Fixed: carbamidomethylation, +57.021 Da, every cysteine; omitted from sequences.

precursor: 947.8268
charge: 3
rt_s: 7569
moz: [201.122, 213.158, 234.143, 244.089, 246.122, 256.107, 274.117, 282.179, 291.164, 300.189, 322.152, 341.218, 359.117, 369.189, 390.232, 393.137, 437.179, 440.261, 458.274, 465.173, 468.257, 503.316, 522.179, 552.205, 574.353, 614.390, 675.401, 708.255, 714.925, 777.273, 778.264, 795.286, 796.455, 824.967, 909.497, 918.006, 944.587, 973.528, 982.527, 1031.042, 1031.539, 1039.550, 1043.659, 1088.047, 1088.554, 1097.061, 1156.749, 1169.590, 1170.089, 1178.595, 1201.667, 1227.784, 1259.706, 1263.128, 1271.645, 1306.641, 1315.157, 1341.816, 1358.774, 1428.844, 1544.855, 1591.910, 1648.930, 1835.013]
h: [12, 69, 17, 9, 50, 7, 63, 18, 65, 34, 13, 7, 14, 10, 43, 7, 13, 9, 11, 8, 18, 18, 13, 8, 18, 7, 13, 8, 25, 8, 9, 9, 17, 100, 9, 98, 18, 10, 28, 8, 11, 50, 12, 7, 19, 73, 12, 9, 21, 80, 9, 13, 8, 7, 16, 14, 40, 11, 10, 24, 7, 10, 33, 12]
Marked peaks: 234.143 y2 +SK, 291.164 y3 +G, 390.232 y4 +V, 503.316 y5 +L, 574.353 y6 +A, 675.401 y7 +T, 944.587 y9 +RL, 1043.659 y10 +V, 1156.749 y11 +L, 1227.784 y12 +A, 614.390 y12²⁺, 1341.816 y13 +N, 1428.844 y14 +S, 714.925 y14²⁺, 1591.910 y15 +Y, 796.455 y15²⁺, 1648.930 y16 +G, 824.967 y16²⁺, 1835.013 y17 +W, 918.006 y17²⁺, 982.527 y18²⁺ +E, 1039.550 y19²⁺ +N, 1097.061 y20²⁺ +D, 1178.595 y21²⁺ +Y, 1271.645 y22²⁺ +W, 1315.157 y23²⁺ +S, 213.158 b2 +VL, 300.189 b3 +S, 909.497 y17-NH3²⁺, 973.528 y18-H2O²⁺, 1031.042 y19-NH3²⁺, 1088.047 y20-H2O²⁺, 1088.554 y20-NH3²⁺, 1169.590 y21-H2O²⁺, 1263.128 y22-NH3²⁺, 1306.641 y23-NH3²⁺, 282.179 b3-H2O, 468.257 b4-H2O, 201.122 internal-LS, 244.089 internal-NE, 246.122 internal-SW-CO, 256.107 internal-SW-H2O, 274.117 internal-SW, 341.218 internal-ALVG, 359.117 internal-DNE, 393.137 internal-YDN, 437.179 internal-SWY, 465.173 internal-WYD, 522.179 internal-YDNE, 552.205 internal-SWYD, 1031.539 y19-NH3²⁺ 13C, 1170.089 y21-H2O²⁺ 13C
Match: VLSWYDNEWGYSNALVRLTALVGSK
Estimated probability: 99%
PTMs: none | Calculated mass: 2840.4497 Da | Precursor mass error: +3.1 ppm | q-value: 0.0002 | Residues the ladder does not order: V1-L2, R17-L18, S24-K25

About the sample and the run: Calculus (<10 mg) decalcified with EDTA (Tryps-IN protocol); EDTA supernatant and washed pellet fractions digested with trypsin and Lys-C, C18 StageTip cleanup; LC-MS/MS on Orbitrap Q Exactive Plus. Sample details: organism: Homo sapiens; material: dental calculus (archaeological). Cleaved with trypsin. Mass spectrometer: Q Exactive Plus. Fragmentation method: HCD.